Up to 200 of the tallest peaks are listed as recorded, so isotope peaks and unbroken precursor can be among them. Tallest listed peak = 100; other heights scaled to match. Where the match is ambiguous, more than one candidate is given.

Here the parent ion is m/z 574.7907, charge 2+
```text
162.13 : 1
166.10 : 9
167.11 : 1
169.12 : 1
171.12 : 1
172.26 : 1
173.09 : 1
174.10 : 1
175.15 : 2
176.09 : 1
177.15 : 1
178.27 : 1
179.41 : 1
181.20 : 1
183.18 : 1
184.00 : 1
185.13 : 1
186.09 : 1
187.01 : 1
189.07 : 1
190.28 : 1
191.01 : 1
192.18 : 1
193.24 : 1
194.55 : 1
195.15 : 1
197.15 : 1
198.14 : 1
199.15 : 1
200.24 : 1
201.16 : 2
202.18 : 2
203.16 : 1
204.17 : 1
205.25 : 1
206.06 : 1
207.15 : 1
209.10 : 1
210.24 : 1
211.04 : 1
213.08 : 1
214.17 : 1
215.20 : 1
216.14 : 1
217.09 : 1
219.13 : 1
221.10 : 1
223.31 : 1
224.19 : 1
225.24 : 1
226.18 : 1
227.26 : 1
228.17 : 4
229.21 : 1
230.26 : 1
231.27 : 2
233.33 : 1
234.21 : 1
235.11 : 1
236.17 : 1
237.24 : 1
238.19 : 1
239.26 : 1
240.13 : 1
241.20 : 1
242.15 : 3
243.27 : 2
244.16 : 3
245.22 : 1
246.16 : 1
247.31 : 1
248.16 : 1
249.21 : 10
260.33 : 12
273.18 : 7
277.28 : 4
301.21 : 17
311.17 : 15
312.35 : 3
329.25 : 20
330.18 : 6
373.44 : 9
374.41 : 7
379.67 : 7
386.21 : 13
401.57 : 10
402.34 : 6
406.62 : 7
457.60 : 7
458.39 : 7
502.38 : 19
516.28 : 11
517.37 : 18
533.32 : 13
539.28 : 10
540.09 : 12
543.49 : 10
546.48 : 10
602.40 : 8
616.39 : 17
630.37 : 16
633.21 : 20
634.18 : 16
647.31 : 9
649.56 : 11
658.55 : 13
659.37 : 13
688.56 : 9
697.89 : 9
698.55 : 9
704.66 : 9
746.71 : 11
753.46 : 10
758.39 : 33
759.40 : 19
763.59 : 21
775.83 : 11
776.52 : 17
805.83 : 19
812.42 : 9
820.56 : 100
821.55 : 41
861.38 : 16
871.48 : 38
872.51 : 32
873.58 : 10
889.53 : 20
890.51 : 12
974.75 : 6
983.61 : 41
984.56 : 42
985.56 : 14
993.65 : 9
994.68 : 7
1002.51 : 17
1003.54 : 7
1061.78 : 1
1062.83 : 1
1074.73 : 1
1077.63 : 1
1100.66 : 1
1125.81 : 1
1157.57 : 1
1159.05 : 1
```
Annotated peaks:
260.33	y2 +LK
373.44	y3 +I
502.38	y4 +E
616.39	y5 +N
763.59	y6 +F
820.56	y7 +G
983.61	y8 +Y
166.10	b1 +[Formyl]-H
329.25	b2 +Y
386.21	b3 +G
533.32	b4 +F
647.31	b5 +N
776.52	b6 +E
889.53	b7 +I
1002.51	b8 +L
311.17	b2-H2O
630.37	b5-NH3
758.39	b6-H2O
871.48	b7-H2O
984.56	b8-H2O
301.21	a2
821.55	y7 13C
890.51	b7 13C
1003.54	b8 13C
Top hit: [Formyl]-HYGFNEILK 0.90
Chemical formula: C54H77N13O15
Calculated mass: 1147.5662 Da
Mass error: +0.6 ppm
Intensity explained: 53%
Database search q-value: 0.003
Precursor neutral mass: 1147.567 Da

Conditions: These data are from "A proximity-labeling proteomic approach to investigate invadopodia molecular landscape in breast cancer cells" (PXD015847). Taxon: Homo sapiens. Conditions of this sample: strain: MDA-MB-231; material: cells; extract: avidin pulldown of biotinylated proteins. The peptides result from digestion with trypsin. Instrument = LTQ Orbitrap Velos. Fragment masses are of low resolution, good to about 0.5 m/z.